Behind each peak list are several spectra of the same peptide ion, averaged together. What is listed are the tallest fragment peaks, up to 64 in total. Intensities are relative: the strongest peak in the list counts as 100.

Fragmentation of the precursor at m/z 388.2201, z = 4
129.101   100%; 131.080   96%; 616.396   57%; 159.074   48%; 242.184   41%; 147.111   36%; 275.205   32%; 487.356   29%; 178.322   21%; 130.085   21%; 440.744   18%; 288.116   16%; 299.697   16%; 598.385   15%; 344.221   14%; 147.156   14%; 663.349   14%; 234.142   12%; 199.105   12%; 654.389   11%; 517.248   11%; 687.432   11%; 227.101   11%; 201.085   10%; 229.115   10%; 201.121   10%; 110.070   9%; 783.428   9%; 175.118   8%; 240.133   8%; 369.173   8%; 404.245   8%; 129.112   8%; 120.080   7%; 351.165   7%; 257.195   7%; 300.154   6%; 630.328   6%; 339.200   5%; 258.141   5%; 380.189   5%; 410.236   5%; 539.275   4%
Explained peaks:
y1 +K	147.111
y2 +S	234.142
y4 +AV	404.245
y6 +LH	654.389
y7 +E	783.428
y8 2+ +P	440.744
b2 +EK	258.141
y1-H2O	129.101
y1-NH3	130.085
b2-H2O	240.133
b3-H2O	339.200
b4-H2O	410.236
b5-H2O	539.275
imm H	110.070
Top candidate: EKVAEIPELHAVSK
Reliability: 99%
Modified residues: none | Formula: C69H116N18O22 | Calculated mass: 1548.8512 Da | Share of listed intensity explained: 31% | Backbone bonds with an ion: 7 of 13 | Order not fixed by the main ion series: E1-K2, V3-I6, L9-H10, A11-V12

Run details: Origin (species): Escherichia coli. Peptides were fragmented with HCD.